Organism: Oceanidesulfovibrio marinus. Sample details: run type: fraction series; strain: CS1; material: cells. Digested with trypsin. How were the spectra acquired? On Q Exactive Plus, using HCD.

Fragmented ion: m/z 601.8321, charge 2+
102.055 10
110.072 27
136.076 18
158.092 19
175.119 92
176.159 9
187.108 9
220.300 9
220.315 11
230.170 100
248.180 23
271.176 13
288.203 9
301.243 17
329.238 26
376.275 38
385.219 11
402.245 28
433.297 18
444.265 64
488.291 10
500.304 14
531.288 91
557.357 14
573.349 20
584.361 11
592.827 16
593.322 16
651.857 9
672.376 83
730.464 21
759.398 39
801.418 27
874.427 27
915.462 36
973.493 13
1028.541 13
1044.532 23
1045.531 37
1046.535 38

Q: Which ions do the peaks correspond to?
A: y1 = 175.119; y2 = 288.203; y3 = 402.245; y4 = 531.288; y6 = 759.398; y7 = 874.427; b1 = 329.238; b2 = 444.265; b4 = 672.376; b5 = 801.418; b6 = 915.462; b7 = 1028.541; y1-NH3 = 158.092; y2-NH3 = 271.176; y3-NH3 = 385.219; a1 = 301.243; p-H2O++ = 592.827; p-NH3++ = 593.322; imm E = 102.055; intact tag = 230.170

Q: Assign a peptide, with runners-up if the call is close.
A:
#1 (tmt)-VDIN(deam)ENLR, near certain